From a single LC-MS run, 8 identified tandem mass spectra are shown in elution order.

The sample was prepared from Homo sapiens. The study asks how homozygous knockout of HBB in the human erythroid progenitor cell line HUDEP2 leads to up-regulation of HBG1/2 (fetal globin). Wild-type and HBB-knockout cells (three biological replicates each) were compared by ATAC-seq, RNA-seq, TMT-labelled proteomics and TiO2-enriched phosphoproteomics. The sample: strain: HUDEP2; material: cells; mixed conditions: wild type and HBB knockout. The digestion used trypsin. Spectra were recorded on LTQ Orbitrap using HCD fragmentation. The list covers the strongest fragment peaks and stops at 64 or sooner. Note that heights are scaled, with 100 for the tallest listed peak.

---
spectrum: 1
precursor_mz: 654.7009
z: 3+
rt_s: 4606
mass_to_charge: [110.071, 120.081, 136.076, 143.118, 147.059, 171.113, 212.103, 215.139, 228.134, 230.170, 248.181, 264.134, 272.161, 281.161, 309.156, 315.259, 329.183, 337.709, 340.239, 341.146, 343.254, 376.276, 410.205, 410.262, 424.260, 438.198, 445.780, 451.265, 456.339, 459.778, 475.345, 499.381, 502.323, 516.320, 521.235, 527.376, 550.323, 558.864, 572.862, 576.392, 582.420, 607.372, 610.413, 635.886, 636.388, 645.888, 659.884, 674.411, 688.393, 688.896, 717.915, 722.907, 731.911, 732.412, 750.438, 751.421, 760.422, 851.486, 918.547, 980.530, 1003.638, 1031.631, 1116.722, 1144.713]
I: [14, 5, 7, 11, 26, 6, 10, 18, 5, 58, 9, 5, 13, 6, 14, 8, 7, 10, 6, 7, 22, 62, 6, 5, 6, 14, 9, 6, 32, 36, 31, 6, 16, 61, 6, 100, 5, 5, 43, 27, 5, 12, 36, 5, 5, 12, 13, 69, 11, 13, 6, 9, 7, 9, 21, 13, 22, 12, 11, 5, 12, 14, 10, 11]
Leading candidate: [+229.1629]-LLAM[+15.9949]PPNETC[+71.0371]TVK[+229.1629], probability 0.90
Assignments: cleaved tag = 230.170, internal PPN = 309.156, a1 = 315.259, internal PNE = 341.146, b1 = 343.254, y1 = 376.276, internal PPNE = 438.198, b2 = 456.339, y2 = 475.345, a3 = 499.381, b3 = 527.376, y3 = 576.392, b4-CH4SO = 610.413, b4 = 674.411, y4 = 750.438, y5 = 851.486, y6 = 980.530

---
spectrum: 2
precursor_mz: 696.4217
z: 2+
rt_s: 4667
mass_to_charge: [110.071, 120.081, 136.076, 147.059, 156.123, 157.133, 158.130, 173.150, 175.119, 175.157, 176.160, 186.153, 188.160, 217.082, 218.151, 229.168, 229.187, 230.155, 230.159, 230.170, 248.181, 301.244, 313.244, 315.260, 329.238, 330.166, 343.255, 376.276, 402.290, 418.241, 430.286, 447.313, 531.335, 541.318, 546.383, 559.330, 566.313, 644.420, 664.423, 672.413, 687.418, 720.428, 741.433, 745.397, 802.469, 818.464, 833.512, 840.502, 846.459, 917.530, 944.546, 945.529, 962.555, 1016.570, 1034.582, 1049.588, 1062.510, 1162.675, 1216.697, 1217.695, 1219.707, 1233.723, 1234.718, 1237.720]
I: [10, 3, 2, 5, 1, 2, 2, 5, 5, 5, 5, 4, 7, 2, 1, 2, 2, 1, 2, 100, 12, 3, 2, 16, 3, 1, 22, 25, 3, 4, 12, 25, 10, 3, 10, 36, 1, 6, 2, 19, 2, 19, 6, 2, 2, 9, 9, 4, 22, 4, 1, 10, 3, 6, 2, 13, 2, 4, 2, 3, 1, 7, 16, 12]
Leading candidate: [+229.1629]-LSEIC[+71.0371]VAK[+229.1629], probability 0.90
Assignments: internal SE = 217.082, cleaved tag = 230.170, a1 = 315.260, internal SEI = 330.166, b1 = 343.255, y1 = 376.276, a2 = 402.290, b2 = 430.286, y2 = 447.313, a3 = 531.335, b3-H2O = 541.318, y3 = 546.383, b3 = 559.330, a4 = 644.420, b4 = 672.413, precursor-H2O++ = 687.418, y4 = 720.428, a5 = 818.464, y5 = 833.512, b5 = 846.459, a6 = 917.530, y6-H2O = 944.546, b6 = 945.529, y6 = 962.555, b7 = 1016.570, y7 = 1049.588

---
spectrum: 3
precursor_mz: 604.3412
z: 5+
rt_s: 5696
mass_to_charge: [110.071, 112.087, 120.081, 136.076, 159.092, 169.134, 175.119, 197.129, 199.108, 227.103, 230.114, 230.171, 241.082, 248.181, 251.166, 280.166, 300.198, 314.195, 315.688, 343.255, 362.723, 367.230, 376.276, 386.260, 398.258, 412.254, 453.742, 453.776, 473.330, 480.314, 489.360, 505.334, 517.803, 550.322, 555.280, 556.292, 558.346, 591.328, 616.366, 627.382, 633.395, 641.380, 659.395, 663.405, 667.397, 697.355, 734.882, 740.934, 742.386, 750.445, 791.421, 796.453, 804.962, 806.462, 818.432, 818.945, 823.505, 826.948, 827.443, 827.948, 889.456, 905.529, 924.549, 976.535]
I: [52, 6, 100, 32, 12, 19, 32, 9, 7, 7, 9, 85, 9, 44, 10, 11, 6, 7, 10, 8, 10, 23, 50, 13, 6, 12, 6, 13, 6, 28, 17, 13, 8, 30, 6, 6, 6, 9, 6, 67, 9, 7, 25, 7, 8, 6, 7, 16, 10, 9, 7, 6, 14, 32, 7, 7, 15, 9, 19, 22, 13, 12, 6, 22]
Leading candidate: [+229.1629]-HLFPVTQEEVQFK[+229.1629]PESLC[+71.0371]K[+229.1629], probability 0.90
Assignments: immonium H = 110.071, immonium F = 120.081, internal PV-CO = 169.134, internal PV = 197.129, internal PE-CO = 199.108, internal PE = 227.103, internal TQ = 230.114, cleaved tag = 230.171, b3++ = 314.195, b4++ = 362.723, b1 = 367.230, y1 = 376.276, b5++ = 412.254, b6-H2O++ = 453.776, b2 = 480.314, internal FK[+229.1629] = 505.334, b7-H2O++ = 517.803, y2 = 550.322, internal PVTQE = 555.280, b8++ = 591.328, b3 = 627.382, internal QFK[+229.1629] = 633.395, y3 = 663.405, y7++ = 667.397, y8++ = 740.934, y4 = 750.445, y9-NH3++ = 796.453, y9++ = 804.962, b5 = 823.505, b6 = 924.549, y6 = 976.535

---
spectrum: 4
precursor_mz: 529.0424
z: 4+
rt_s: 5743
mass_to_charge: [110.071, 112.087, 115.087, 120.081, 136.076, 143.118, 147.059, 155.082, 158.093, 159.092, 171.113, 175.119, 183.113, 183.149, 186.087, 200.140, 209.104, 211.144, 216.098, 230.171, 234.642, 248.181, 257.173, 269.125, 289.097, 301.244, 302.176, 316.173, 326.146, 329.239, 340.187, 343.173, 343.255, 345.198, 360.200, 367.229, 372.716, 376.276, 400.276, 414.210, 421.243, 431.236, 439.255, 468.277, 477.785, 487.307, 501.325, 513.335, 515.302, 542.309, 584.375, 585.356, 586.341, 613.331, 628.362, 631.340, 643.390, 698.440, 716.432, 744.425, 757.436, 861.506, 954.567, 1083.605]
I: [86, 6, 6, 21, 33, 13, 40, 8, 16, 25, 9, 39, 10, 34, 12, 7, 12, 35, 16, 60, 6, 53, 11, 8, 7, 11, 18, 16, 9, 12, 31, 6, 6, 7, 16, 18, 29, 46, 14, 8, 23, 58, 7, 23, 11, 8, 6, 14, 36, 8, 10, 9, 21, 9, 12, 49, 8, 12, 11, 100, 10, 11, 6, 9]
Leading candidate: [+229.1629]-HTYLPLEVC[+71.0371]NIVAGQR, probability 0.90
Assignments: immonium H = 110.071, immonium R-NH3 = 112.087, immonium Y = 136.076, internal VA-CO = 143.118, y1-NH3 = 158.093, internal VA = 171.113, y1 = 175.119, internal LP-CO = 183.149, internal GQ = 186.087, internal LP = 211.144, cleaved tag = 230.171, b2++ = 234.642, internal C[+71.0371]N = 289.097, b3++ = 316.173, internal PLE = 340.187, y3-NH3 = 343.173, y3 = 360.200, b1 = 367.229, b4++ = 372.716, y4-NH3 = 414.210, b5++ = 421.243, y4 = 431.236, internal PLEV = 439.255, b2 = 468.277, b6++ = 477.785, b7++ = 542.309, b3-H2O = 613.331, b3 = 631.340, y6 = 643.390, a4 = 716.432, b4 = 744.425, y7 = 757.436, b6 = 954.567, b7 = 1083.605

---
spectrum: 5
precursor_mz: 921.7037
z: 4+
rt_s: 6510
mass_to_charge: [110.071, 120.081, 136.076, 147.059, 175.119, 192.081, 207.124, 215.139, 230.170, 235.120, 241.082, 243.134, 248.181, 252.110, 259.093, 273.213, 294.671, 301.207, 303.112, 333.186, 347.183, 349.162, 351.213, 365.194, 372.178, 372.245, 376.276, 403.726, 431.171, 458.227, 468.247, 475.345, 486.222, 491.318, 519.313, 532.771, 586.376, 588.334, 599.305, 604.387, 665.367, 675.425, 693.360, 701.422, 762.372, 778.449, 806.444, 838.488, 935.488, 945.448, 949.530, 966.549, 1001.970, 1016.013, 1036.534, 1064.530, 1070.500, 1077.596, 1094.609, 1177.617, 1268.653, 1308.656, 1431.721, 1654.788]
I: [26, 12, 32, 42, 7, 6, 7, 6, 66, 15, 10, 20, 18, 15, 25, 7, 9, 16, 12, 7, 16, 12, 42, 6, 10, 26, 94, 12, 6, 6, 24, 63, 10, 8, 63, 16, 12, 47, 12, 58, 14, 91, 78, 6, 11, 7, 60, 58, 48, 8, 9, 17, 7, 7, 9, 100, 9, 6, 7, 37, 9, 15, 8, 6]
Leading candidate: [+229.1629]-AAFC[+71.0371]LEELMMTNPHNHLYC[+71.0371]QQYAEVK[+229.1629], probability 0.90
Assignments: immonium H = 110.071, immonium F = 120.081, immonium Y = 136.076, internal PH-CO = 207.124, internal LE-CO = 215.139, cleaved tag = 230.170, internal PH = 235.120, internal EE-H2O = 241.082, internal LE = 243.134, internal HN = 252.110, internal EE = 259.093, a1 = 273.213, b1 = 301.207, internal C[+71.0371]Q = 303.112, internal NPH = 349.162, internal NHL = 365.194, internal LEE = 372.178, b2 = 372.245, y1 = 376.276, internal C[+71.0371]QQ = 431.171, y2 = 475.345, internal PHNH = 486.222, a3 = 491.318, b3 = 519.313, y3-H2O = 586.376, y12+++ = 599.305, y3 = 604.387, a4 = 665.367, y4 = 675.425, b4 = 693.360, internal PHNHLY = 762.372, a5 = 778.449, b5 = 806.444, y5 = 838.488, b6 = 935.488, y6 = 966.549, b15++ = 1001.970, a7 = 1036.534, b7 = 1064.530, b16++ = 1070.500, y7 = 1094.609, b8 = 1177.617, y8 = 1268.653, b9 = 1308.656, y9 = 1431.721, b12 = 1654.788

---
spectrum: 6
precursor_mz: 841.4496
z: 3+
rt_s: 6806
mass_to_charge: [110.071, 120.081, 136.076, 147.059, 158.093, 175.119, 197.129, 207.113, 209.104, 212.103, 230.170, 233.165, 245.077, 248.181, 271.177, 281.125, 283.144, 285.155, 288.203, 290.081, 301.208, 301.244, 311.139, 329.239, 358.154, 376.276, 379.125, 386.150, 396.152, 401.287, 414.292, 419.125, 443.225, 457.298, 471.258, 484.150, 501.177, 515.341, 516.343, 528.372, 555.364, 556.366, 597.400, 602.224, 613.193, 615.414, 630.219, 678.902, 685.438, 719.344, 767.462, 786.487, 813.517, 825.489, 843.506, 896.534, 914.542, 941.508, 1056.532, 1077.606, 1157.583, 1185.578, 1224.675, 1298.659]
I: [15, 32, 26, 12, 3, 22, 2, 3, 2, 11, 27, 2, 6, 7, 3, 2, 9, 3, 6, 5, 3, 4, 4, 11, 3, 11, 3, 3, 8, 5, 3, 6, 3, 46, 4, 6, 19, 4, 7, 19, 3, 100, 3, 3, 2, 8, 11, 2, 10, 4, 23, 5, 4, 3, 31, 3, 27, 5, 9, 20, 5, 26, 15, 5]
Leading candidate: [+229.1629]-VQVPNC[+71.0371]DEIFYAGTGNLLLR, probability 0.90
Assignments: immonium F = 120.081, immonium Y = 136.076, y1-NH3 = 158.093, y1 = 175.119, internal VP = 197.129, internal PN = 212.103, cleaved tag = 230.170, internal DE = 245.077, y2-NH3 = 271.177, internal FY-CO = 283.144, internal GNL = 285.155, y2 = 288.203, internal C[+71.0371]D = 290.081, a1 = 301.244, internal FY = 311.139, b1 = 329.239, internal PNC[+71.0371] = 386.150, y3 = 401.287, internal C[+71.0371]DE = 419.125, b2 = 457.298, internal PNC[+71.0371]D = 501.177, a3 = 528.372, b3 = 556.366, internal PNC[+71.0371]DE = 630.219, y6 = 685.438, b5 = 767.462, y7 = 786.487, y8-H2O = 825.489, y8 = 843.506, y9-H2O = 896.534, y9 = 914.542, b6 = 941.508, b7 = 1056.532, y10 = 1077.606, a8 = 1157.583, b8 = 1185.578, y11 = 1224.675, b9 = 1298.659

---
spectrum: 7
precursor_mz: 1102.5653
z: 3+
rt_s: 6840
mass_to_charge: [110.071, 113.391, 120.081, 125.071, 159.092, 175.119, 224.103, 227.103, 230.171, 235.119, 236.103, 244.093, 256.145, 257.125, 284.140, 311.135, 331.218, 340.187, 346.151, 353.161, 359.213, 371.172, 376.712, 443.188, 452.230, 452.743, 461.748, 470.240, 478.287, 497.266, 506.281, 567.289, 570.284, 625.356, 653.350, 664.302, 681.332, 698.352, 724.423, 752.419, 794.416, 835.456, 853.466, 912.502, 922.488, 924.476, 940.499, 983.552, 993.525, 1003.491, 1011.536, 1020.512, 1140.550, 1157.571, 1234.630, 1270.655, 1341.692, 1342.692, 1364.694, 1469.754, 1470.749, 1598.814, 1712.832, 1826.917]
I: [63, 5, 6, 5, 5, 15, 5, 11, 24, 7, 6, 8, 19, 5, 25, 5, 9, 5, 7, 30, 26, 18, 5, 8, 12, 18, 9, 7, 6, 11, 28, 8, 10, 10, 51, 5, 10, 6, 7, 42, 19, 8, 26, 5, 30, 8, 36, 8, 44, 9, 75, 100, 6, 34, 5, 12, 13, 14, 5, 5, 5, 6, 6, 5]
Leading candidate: (tmt)-EFFVTSAPWSVIDQQAIHPELNGATYR, probability 0.99
Assignments: immonium H = 110.071, immonium F = 120.081, immonium W = 159.092, y1 = 175.119, internal PE = 227.103, cleaved tag = 230.171, internal HP = 235.119, internal DQ = 244.093, internal PW-CO = 256.145, internal QQ = 257.125, internal PW = 284.140, a1 = 331.218, internal PEL = 340.187, internal PWS-H2O = 353.161, b1 = 359.213, internal PWS = 371.172, internal DQQA = 443.188, internal PWSV = 470.240, a2 = 478.287, b2 = 506.281, y5 = 567.289, y10-H2O++ = 570.284, a3 = 625.356, b3 = 653.350, y6-NH3 = 664.302, y6 = 681.332, internal PWSVID = 698.352, a4 = 724.423, b4 = 752.419, y7 = 794.416, b5-H2O = 835.456, b5 = 853.466, a6 = 912.502, b6-H2O = 922.488, b6 = 940.499, b7-H2O = 993.525, y9-NH3 = 1003.491, b7 = 1011.536, y9 = 1020.512, y10-NH3 = 1140.550, y10 = 1157.571, y11 = 1270.655, y12 = 1341.692, y12 M+1 = 1342.692, y13 = 1469.754, y13 M+1 = 1470.749, y15 = 1712.832

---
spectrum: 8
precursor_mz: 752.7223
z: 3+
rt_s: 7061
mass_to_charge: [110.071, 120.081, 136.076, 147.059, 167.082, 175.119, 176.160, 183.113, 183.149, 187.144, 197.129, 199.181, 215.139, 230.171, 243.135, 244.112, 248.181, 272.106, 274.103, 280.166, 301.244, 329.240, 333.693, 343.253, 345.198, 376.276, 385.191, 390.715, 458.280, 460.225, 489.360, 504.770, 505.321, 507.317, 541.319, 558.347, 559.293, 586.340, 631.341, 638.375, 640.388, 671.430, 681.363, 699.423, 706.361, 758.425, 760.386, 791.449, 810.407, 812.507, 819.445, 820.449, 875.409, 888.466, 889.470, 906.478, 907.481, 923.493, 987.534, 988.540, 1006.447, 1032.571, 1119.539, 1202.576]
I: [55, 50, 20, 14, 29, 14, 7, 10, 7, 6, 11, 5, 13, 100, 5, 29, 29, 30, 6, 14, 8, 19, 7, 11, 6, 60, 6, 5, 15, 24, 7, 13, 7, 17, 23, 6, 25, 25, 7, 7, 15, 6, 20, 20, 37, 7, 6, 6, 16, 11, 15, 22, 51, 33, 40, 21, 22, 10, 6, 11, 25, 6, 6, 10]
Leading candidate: [+229.1629]-WSQEDMLTLLEC[+71.0371]MK[+229.1629], probability 0.90
Assignments: cleaved tag = 230.171, y1 = 376.276, y2 = 507.317, b3 = 631.341, y3 = 681.363, b4 = 760.386, y4 = 810.407, b5 = 875.409, y5 = 923.493, b6 = 1006.447, b7 = 1119.539, b8-H2O = 1202.576